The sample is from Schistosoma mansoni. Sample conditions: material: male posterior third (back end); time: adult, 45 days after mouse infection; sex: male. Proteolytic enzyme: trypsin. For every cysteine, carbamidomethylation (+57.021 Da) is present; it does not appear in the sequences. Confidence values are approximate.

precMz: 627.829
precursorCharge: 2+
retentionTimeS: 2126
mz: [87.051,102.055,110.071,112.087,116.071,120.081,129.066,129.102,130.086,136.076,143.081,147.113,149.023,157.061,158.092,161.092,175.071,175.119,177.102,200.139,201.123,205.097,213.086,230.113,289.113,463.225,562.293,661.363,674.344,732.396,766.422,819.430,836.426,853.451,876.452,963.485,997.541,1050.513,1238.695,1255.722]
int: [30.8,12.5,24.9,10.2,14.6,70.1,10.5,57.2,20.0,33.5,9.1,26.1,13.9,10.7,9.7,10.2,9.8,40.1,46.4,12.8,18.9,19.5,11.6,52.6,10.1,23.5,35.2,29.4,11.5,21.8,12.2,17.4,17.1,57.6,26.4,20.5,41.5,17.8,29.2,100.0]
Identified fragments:
- 230.113: y2
- 766.422: y7
- 853.451: y8
- 175.071: b2
- 289.113: b3
- 213.086: y2-NH3
- 836.426: y8-NH3
- 157.061: b2-H2O
- 112.087: immonium R-NH3
Proposed peptide: SSNISSRPPVPN (85%)
Formula: C52H87N17O19; Calculated mass: 1253.6364 Da; Explained intensity: 18%; Bonds covered: 5 of 11; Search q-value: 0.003; Species: Schistosoma mansoni; Measured neutral mass: 1253.643 Da